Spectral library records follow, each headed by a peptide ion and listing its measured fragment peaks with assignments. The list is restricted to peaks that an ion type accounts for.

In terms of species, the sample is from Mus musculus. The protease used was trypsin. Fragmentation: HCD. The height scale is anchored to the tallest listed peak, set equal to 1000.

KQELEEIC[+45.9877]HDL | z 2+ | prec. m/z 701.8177
<pre>
101.071(180) immonium Q
101.107(101) a1
102.055(115) immonium E
110.071(1000) immonium H
215.139(132) internal EL-CO
239.150(220) b2-H2O
240.134(262) b2-NH3
243.133(115) internal EL
253.092(156) internal HD
257.160(124) b2
287.062(166) internal C[+45.9877]H
384.187(386) y3
402.088(111) internal C[+45.9877]HD
533.184(486) y4
578.758(158) b9²⁺
627.759(208) b10-NH3²⁺
636.272(565) b10²⁺
646.268(157) y5
693.308(187) precursor-NH3²⁺
757.374(115) b6
775.309(164) y6
870.463(237) b7
886.343(134) y7-H2O
904.350(211) y7
1017.436(216) y8
1019.451(367) b8
1146.477(408) y9
1257.513(175) y10-NH3
1274.534(157) y10
</pre>
Certainty: 0.99

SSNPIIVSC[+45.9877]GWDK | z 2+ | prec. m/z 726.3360
<pre>
129.102(112) y1-H2O
130.086(76) y1-NH3
147.076(100) a2
147.113(169) y1
159.091(44) immonium W
175.071(76) b2
183.149(521) internal PI-CO
202.082(32) internal SN
211.144(406) internal PI
212.103(40) internal NP
262.139(126) y2
271.102(31) b3-H2O
289.115(153) b3
324.228(181) internal PII
325.186(83) internal NPI
369.138(73) b4-NH3
386.166(150) b4
423.296(40) internal PIIV
471.257(98) a5
482.224(108) b5-NH3
499.251(35) b5
505.240(104) y4
582.285(191) y10²⁺
582.784(222) y10²⁺ 13C
612.335(30) b6
654.237(193) y5
741.268(683) y6
840.337(823) y7
953.422(1000) y8
1066.502(237) y9
1163.559(743) y10
</pre>
Certainty: 0.99

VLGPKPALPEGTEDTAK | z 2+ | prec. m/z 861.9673
<pre>
147.113(135) y1
155.082(131) internal GP
185.165(110) a2
213.160(91) b2
218.150(137) y2
226.155(373) internal PK
227.103(39) internal PE
283.176(386) internal GPK
319.199(108) y3
380.233(40) internal GPKP
434.227(118) y4
495.330(59) b5
507.330(46) internal PKPAL
629.246(60) internal PEGTED
663.423(39) b7
721.340(134) y7
727.385(110) y14²⁺
748.508(36) a8
755.891(316) y15²⁺
776.502(352) b8
812.434(53) y16²⁺
852.971(65) precursor-H2O²⁺
929.427(55) y9-H2O
947.431(644) y9
1002.604(135) b10
1060.526(104) y10
1131.560(40) y11
1210.607(61) y12-H2O
1228.605(1000) y12
1356.712(42) y13
1404.753(116) b14
</pre>
Certainty: 0.99

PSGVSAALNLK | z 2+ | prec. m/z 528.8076
<pre>
84.081(168) immonium K-NH3
86.097(1000) immonium L/I
129.102(406) y1-H2O
130.086(109) y1-NH3
147.113(219) y1
157.097(231) a2
185.092(183) b2
224.103(73) b3-H2O
230.114(66) internal SAA
242.113(147) b3
256.166(101) internal AAL
299.171(217) internal ALN
313.187(186) a4
341.182(86) b4
487.325(78) y4
629.396(64) y6
716.431(307) y7
872.517(191) y9
959.553(235) y10
</pre>
Certainty: 0.99

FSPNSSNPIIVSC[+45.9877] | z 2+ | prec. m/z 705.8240
<pre>
120.081(347) immonium F
168.015(290) y1
207.113(108) a2
235.108(141) b2
255.047(1000) y2
299.135(185) internal SPN
300.192(64) internal IVS
324.228(151) internal PII
354.115(115) y3
412.219(122) internal SNPI
423.298(68) internal PIIV
500.211(172) internal PNSSN
677.336(56) y6
716.300(91) b7-H2O
717.288(99) b7-NH3
734.311(283) b7
831.363(102) b8
926.440(58) b9-H2O
927.425(87) b9-NH3
944.449(244) b9
1057.531(153) b10
</pre>
Certainty: 0.99

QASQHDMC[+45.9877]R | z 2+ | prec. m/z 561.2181
<pre>
172.107(71) a2
175.119(168) y1
182.092(72) b2-H2O
200.102(64) b2
287.135(53) b3
354.124(162) y5²⁺
409.642(50) y6-NH3²⁺
455.155(173) y3
461.670(137) y7²⁺
497.187(68) y8²⁺
552.211(793) precursor-H2O²⁺
552.706(1000) precursor-NH3²⁺
570.183(234) y4
649.267(55) b6-H2O
650.253(67) b6-NH3
707.241(268) y5
835.296(63) y6
922.331(307) y7
</pre>
Certainty: 0.99